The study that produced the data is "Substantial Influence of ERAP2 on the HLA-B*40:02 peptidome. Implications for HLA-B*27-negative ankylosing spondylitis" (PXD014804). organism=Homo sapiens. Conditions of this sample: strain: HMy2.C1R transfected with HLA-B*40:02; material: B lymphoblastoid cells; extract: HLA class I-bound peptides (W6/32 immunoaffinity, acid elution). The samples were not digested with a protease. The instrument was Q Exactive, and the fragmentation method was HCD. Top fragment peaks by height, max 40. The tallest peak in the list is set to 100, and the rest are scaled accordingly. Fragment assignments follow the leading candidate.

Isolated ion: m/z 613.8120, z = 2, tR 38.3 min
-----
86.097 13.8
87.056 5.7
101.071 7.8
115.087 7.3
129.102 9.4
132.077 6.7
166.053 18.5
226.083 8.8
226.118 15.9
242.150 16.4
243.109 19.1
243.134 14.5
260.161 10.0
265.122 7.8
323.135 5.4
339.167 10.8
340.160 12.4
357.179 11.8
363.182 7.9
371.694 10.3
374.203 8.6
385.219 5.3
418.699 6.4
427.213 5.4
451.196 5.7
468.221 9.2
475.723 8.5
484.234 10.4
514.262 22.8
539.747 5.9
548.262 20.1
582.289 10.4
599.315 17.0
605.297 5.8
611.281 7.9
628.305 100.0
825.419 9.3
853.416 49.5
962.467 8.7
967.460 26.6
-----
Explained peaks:
ion	m/z
y2 +QL	260.161
y3 +N	374.203
y5 +PQ	599.315
b3 +REV	385.219
b4 +E	514.262
b5 +N	628.305
b6 2+ +P	363.182
b7 +Q	853.416
b7 2+	427.213
b8 +N	967.460
b8 2+	484.234
b9 2+ +Q	548.262
y2-H2O	242.150
y2-NH3	243.134
y3-NH3	357.179
y5-NH3	582.289
b5-NH3	611.281
b7-NH3 2+	418.699
b8-NH3 2+	475.723
b9-NH3 2+	539.747
a7	825.419
prec-NH3 2+	605.297
internal PQ	226.118
internal QN	243.109
internal NPQ	340.160
internal PQNQ	468.221
imm L/I	86.097
imm N	87.056
imm Q	101.071
First choice: REVENPQNQL, probability 0.99
Elemental formula: C50H83N17O19
Theoretical neutral mass: 1225.6051 Da
Explained intensity: 82%
Cleavages seen: 7 of 9
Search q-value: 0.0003
Source protein: Epsilon-sarcoglycan (SGCE, O43556)
Position in protein: 237-246
Protein's organism: Homo sapiens
Order not fixed by the main ion series: R1-V3